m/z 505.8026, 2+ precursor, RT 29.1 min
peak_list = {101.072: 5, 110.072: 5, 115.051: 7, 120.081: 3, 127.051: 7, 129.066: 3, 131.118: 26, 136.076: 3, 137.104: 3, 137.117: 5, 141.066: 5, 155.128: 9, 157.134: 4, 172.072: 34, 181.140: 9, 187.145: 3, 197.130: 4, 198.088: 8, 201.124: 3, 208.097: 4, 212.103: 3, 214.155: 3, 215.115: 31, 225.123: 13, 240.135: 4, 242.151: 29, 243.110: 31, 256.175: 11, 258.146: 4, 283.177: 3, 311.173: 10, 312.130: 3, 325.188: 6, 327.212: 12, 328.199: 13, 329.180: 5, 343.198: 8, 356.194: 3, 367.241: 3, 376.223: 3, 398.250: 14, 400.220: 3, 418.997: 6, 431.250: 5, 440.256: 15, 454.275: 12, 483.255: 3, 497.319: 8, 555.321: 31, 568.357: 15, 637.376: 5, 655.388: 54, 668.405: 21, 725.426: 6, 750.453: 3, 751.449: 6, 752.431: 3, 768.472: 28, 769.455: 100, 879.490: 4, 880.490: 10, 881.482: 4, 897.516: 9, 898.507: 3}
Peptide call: IQTLTSSVR(+6)
Posterior probability: 99%
Mass error: +4.3 ppm
Share of listed intensity explained: 40%
Backbone bonds with an ion: 7 of 8
Protein match: NADPH--cytochrome P450 reductase (POR, P16435)
Position in protein: 57-65
Precursor neutral mass: 1009.591 Da
Peak identities:
mz,ion
101.072,immonium Q
181.140,y1+
214.155,a2+
225.123,b2-NH3+
242.151,b2+
325.188,b3-H2O+
343.198,b3+
367.241,y3+
376.223,y7-H2O++
440.256,y8-H2O++
454.275,y4+
555.321,y5+
668.405,y6+
751.449,y7-H2O+
752.431,y7-NH3+
769.455,y7+
880.490,y8-NH3+
897.516,y8+

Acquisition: Sample: Homo sapiens. The sample was digested using trypsin. Tandem mass spectra were obtained on Q Exactive by means of HCD fragmentation.